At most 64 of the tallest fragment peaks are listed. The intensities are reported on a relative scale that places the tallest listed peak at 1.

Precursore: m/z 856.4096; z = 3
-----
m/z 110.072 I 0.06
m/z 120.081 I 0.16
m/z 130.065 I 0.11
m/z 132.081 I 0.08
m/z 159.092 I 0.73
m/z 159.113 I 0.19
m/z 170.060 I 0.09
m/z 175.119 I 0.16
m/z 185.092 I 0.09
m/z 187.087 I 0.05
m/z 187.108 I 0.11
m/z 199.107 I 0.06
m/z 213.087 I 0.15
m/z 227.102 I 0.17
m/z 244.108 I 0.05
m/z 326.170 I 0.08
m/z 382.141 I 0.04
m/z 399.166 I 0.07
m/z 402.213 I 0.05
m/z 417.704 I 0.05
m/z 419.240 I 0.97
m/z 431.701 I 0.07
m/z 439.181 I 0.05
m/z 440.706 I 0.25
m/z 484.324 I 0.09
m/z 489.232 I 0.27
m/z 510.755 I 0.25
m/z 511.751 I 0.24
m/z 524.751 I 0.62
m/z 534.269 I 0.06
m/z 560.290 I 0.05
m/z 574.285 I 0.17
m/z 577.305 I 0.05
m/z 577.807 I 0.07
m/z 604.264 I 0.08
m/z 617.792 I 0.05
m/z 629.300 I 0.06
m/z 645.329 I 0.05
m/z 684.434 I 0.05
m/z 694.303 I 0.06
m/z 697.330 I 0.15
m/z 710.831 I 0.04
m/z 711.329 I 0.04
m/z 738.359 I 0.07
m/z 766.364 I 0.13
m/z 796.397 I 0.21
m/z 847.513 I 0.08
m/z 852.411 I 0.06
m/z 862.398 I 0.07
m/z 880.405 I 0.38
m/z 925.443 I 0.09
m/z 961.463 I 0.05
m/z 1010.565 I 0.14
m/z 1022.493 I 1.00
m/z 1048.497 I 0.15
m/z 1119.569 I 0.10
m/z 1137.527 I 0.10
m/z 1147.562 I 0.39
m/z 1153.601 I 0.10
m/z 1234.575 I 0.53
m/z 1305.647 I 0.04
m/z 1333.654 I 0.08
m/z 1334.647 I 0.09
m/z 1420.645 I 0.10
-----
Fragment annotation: immonium H at 110.07 | immonium F at 120.08 | immonium W at 159.09 | a2 at 159.11 | y1 at 175.12 | internal PD-CO at 185.09 | b2 at 187.11 | internal PE-CO at 199.11 | internal PD at 213.09 | internal PE at 227.10 | internal PEV at 326.17 | internal WPD at 399.17 | y3-NH3 at 402.21 | y3 at 419.24 | b8-H2O 2+ at 431.70 | internal PDPE at 439.18 | b8 2+ at 440.71 | b9 2+ at 489.23 | y8 2+ at 511.75 | b10 2+ at 524.75 | y4 at 534.27 | b11 2+ at 574.29 | internal PEVYD at 604.26 | y10 2+ at 617.79 | b6 at 629.30 | y5 at 697.33 | y11 2+ at 710.83 | y11 2+ M+1 at 711.33 | b7 at 766.36 | y6 at 796.40 | a8 at 852.41 | b8-H2O at 862.40 | b8 at 880.41 | y7 at 925.44 | y8 at 1022.49 | b10 at 1048.50 | a11 at 1119.57 | y9 at 1137.53 | b11 at 1147.56 | y10 at 1234.58 | a12 at 1305.65 | b12 at 1333.65 | b12 M+1 at 1334.65 | y11 at 1420.65
Candidate: SVFGTHHNPAVWPDPEVYDPFR
P(correct): 99%
Also possible: none
Molecular formula: C120H163N31O33
Intensity explained: 85%
Precursor neutral mass: 2566.207 Da
Residues the ladder does not order: S1-V2, F3-H6, P20-F21

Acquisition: Sampled organism(s): Homo sapiens. Sample details: material: liver tissue; method: LC-MS/MS, Q Exactive HF. Frag. method: HCD.